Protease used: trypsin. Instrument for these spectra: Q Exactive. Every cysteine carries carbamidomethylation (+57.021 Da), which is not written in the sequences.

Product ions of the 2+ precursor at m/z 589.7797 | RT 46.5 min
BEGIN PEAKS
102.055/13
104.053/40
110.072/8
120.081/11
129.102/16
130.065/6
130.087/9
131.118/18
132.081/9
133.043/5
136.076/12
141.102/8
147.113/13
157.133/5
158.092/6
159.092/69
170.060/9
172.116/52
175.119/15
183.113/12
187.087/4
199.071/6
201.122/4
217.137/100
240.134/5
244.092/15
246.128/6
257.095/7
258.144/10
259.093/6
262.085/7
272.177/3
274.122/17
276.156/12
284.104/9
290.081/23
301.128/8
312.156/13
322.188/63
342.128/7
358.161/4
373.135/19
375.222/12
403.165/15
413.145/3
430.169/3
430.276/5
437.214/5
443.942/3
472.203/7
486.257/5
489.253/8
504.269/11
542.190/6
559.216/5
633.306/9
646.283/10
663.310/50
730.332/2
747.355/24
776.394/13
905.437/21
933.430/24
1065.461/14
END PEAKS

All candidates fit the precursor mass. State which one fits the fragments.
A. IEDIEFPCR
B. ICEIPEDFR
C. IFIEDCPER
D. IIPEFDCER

B
Counting the matched b and y ions gives 4 for A, 9 for B, 3 for C and 2 for D.

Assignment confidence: 99%
Peak identities:
- immonium E, 102.055
- immonium F, 120.081
- immonium C(cam), 133.043
- y1-NH3, 158.092
- y1, 175.119
- a2, 246.128
- b2, 274.122
- y2, 322.188
- int PED, 342.128
- b3, 403.165
- y3, 437.214
- y5-NH3, 646.283
- y5, 663.310
- y6, 776.394
- y7, 905.437
- y8, 1065.461